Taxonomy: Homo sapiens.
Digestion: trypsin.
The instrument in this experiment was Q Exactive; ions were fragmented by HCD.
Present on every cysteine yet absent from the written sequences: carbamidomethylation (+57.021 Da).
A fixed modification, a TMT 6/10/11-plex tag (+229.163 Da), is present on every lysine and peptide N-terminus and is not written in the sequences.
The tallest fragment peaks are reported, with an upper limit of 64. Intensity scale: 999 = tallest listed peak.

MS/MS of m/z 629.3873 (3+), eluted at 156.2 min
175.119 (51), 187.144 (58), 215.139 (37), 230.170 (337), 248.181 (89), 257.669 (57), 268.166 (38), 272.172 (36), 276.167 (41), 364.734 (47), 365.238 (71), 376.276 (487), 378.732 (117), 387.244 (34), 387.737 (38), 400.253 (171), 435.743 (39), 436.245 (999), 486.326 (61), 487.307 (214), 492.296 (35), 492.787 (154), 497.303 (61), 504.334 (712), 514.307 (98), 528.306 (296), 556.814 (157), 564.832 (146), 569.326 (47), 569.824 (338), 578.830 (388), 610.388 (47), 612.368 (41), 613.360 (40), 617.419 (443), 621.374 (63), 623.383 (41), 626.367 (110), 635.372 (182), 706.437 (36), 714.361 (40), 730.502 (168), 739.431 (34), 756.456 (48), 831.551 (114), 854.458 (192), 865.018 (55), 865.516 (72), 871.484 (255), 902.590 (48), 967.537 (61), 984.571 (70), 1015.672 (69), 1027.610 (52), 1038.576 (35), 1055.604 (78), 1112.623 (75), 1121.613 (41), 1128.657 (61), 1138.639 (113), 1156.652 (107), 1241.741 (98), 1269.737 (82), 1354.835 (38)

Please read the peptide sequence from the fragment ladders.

Precursor neutral mass is 1885.140 Da (m/z 629.3873, charge state 3+).

y series (read from the C-terminus; start 19.018, water plus a proton):
y1 376.276: +357.258 = K(+229.16)
y2 504.334: +128.058 = Q
y3 617.419: +113.085 = L/I
y4 730.502: +113.083 = L/I
y5 831.551: +101.049 = T
y6 902.590: +71.039 = A
y7 1015.672: +113.082 = L/I
Last y -> MH+ (whole peptide): 870.48 = a gap of unknown composition

b ladder from the N-terminus, baseline proton = 1.007:
b(n) 756.456: +755.449 = a gap of unknown composition
b(n) 871.484: +115.028 = D
b(n) 984.571: +113.087 = L/I
b(n) 1055.604: +71.033 = A
b(n) 1156.652: +101.048 = T
b(n) 1269.737: +113.085 = L/I
Delta mass, final b ion to full peptide (MH+ minus water): 598.40 = a gap of unknown composition

From these steps alone: [755.449 Da]DLATLLQK. Read L as L or I.

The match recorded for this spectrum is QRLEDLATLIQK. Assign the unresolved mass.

The gap of 755.449 is [TMT6plex]-QRLE, calculated 755.449.
Total: 1885.140 Da calculated, 1885.140 Da from the precursor.

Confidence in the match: almost certain
Annotation:
| m/z | ion |
|---|---|
| 436.245 | b5^2 |
| 504.334 | y2 |
| 376.276 | y1 |
| 617.419 | y3 |
| 578.830 | b8^2 |
| 569.824 | b8-H2O^2 |
| 230.170 | whole tag |
| 528.306 | b7^2 |
| 871.484 | b5 |
| 487.307 | y2-NH3 |
| 854.458 | b5-NH3 |
| 635.372 | b9^2 |
| 730.502 | y4 |
| 492.787 | b6^2 |
| 378.732 | b4^2 |
| 831.551 | y5 |
| 1138.639 | b8-H2O |
| 626.367 | b9-H2O^2 |
| 1156.652 | b8 |
| 1241.741 | y9-H2O |
| 1269.737 | b9 |
| 1055.604 | b7 |
| 984.571 | b6 |
| 1015.672 | y7 |
| 621.374 | y9-H2O^2 |
| 967.537 | b6-NH3 |
| 486.326 | y2-H2O |
| 1128.657 | a8 |
| 497.303 | b2-NH3 |
| 187.144 | internal TL-CO |
| 257.669 | b2^2 |
| 1027.610 | a7 |
| 902.590 | y6 |
| 756.456 | b4 |
| 610.388 | b3-NH3 |
| 623.383 | precursor-H2O^3 |
| 215.139 | internal TL |
| 1038.576 | b7-NH3 |
| 739.431 | b4-NH3 |